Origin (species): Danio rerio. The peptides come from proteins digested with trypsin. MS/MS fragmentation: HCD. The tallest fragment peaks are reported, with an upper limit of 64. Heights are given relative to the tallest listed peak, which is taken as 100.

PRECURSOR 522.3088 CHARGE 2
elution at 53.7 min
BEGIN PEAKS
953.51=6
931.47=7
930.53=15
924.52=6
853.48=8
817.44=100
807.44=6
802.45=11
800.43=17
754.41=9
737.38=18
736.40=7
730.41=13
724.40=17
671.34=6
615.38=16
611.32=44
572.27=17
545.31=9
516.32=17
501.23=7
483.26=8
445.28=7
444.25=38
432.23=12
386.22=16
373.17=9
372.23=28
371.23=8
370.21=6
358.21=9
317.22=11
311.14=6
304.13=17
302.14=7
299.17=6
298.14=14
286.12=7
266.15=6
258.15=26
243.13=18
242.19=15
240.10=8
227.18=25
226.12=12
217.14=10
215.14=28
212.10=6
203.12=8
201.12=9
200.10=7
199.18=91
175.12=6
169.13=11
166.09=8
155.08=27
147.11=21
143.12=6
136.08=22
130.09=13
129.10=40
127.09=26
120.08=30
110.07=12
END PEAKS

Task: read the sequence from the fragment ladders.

Precursor m/z = 522.3088, charge = 2+, neutral mass = 1042.603 Da.

Beginning at water plus a proton (19.018), read the y ions from the C-terminus:
y1 147.11: +128.09 = K
y3 317.22: +170.11 = possibly A + V, or G + L/I
y4 445.28: +128.06 = Q
y5 516.32: +71.04 = A
y6 615.38: +99.06 = V
y7 730.41: +115.03 = D
y8 817.44: +87.03 = S
y9 930.53: +113.09 = L/I
MH+ minus the last y ion: 113.08 = L/I

What the steps support is LLSDVAQ[170.11 Da]K; they leave the rest open. L = Leu or Ile.

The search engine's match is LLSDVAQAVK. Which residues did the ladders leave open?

- AV: calculated 170.106, observed 170.11
Calculated mass 1042.602 Da; observed 1042.603 Da.

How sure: secure, 99%
Peak annotations:
129.10 y1-H2O
130.09 y1-NH3
147.11 y1
199.18 a2
227.18 b2
299.17 internal-VAQ
302.14 internal-SDV
317.22 y3
370.21 internal-VAQA
373.17 internal-SDVA
445.28 y4
516.32 y5
615.38 y6
730.41 y7
817.44 y8
930.53 y9